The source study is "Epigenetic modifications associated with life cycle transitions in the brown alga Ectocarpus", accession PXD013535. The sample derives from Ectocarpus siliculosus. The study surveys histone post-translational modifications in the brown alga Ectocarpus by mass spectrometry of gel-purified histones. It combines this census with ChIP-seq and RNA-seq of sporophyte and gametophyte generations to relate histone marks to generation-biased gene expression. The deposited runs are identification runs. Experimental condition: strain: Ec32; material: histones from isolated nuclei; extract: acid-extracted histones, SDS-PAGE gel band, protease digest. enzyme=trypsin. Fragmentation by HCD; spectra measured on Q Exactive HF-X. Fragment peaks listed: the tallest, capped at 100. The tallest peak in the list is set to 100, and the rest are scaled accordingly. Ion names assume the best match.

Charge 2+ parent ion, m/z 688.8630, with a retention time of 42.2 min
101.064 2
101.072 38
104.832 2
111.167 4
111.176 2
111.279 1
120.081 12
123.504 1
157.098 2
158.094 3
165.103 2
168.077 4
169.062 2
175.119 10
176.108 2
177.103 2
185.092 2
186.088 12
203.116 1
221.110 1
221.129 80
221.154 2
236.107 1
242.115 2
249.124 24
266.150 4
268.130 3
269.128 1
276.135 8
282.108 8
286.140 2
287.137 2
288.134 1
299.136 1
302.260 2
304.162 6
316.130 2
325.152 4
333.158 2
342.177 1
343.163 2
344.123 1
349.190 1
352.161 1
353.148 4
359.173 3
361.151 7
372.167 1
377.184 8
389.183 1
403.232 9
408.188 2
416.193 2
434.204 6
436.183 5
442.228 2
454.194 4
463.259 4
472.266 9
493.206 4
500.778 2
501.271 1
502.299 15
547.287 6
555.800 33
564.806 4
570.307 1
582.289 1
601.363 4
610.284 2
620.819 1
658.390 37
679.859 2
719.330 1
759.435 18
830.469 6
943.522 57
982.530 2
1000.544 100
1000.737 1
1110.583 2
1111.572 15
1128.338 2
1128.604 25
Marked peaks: 101.07 immonium Q, 120.08 immonium F, 157.10 internal-GV, 158.09 y(1)-NH3, 175.12 y(1), 185.09 internal-P(+15.99)A, 186.09 internal-QG, 221.13 a(2), 242.12 internal-GP(+15.99)A, 249.12 b(2), 268.13 internal-P(+15.99)AT-H2O, 276.14 internal-FQ, 286.14 internal-P(+15.99)AT, 287.14 y(2)-NH3, 299.14 internal-QGP(+15.99), 304.16 y(2), 333.16 internal-FQG, 343.16 internal-GP(+15.99)AT, 349.19 a(3), 359.17 b(3)-H2O, 377.18 b(3), 403.23 y(3), 416.19 b(4)-H2O, 434.20 b(4), 442.23 internal-P(+15.99)ATGV, 463.26 y(9)-H2O²⁺, 472.27 y(9)²⁺, 500.78 y(10)²⁺, 502.30 y(4), 555.80 y(11)-H2O²⁺, 564.81 y(11)²⁺, 601.36 y(5), 658.39 y(6), 679.86 prec-H2O²⁺, 759.44 y(7), 830.47 y(8), 943.52 y(9), 982.53 y(10)-H2O, 1000.54 y(10), 1110.58 y(11)-H2O, 1111.57 y(11)-NH3, 1128.60 y(11)
Call: TFQGP(+15.99)ATGVVVER [very likely]
PTMs: oxidation on P5
Formula: C60H97N17O20
Calculated monoisotopic mass: 1375.7096 Da
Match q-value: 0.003
Protein match: Ribulose bisphosphate carboxylase large chain (rbcL, P24313)
Protein positions: 151-163
Species: Ectocarpus siliculosus
Measured neutral mass: 1375.711 Da